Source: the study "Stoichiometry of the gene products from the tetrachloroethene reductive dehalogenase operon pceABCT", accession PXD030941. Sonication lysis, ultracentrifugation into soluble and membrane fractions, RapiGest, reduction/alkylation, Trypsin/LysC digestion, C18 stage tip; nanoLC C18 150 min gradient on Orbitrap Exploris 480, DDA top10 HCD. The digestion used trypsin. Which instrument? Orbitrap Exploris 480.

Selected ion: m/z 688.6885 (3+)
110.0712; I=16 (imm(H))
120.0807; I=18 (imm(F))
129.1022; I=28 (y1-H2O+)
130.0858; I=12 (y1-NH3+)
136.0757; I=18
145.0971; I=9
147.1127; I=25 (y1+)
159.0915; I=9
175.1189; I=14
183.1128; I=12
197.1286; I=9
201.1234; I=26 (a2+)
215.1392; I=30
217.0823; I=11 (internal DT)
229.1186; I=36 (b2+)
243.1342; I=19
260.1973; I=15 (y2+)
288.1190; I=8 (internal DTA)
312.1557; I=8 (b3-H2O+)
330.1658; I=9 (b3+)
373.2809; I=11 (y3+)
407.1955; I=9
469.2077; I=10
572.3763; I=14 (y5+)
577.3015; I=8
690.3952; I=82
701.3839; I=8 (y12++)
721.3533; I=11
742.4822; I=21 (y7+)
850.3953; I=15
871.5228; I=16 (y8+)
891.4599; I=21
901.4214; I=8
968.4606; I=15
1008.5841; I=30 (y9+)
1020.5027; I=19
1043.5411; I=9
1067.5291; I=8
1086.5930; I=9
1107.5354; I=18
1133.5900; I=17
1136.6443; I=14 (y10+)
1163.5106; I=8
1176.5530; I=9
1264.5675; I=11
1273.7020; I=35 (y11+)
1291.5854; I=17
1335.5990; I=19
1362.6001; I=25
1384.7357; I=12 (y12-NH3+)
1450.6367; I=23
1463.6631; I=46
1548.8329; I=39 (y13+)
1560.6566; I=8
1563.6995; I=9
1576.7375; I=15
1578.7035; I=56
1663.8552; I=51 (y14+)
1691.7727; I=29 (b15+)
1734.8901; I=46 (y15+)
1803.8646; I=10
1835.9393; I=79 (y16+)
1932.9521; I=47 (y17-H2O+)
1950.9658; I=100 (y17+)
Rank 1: IDTADFQHQHEGIAQLLK (firm)
Elemental formula: C91H142N26O29
Calculated mass: 2063.0436 Da
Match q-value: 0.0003